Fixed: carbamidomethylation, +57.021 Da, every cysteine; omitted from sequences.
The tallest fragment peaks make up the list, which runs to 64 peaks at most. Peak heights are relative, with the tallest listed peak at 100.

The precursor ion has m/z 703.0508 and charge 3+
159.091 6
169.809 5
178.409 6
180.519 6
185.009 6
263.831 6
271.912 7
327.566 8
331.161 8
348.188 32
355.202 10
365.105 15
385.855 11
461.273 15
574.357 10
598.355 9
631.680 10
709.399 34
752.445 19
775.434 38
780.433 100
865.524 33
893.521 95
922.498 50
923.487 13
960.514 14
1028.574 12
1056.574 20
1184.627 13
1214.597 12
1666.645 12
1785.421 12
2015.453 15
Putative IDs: {"RPVVEQALYQFSNLLNSK isolated at M+1": "90%"}
Chemical formula: C95H152N26O28 | Calculated monoisotopic mass: 2105.1269 Da | Matched intensity: 72% | Taxon: Homo sapiens | Precursor neutral mass: 2106.131 Da (M+1 peak) | Order not fixed by the main ion series: R1-Q6, S12-N13, N16-K18
Identified fragments: y3 at 348.19, y4 at 461.27, y5 at 574.36, y7 at 775.43, y8 at 922.50, b6 at 709.40, b6++ at 355.20, b7 at 780.43, b8 at 893.52, b9 at 1056.57, b10 at 1184.63, y3-NH3 at 331.16, a7 at 752.45, a8 at 865.52

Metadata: Sample species: Homo sapiens. The digesting enzyme was trypsin. For these spectra the fragmentation method was HCD.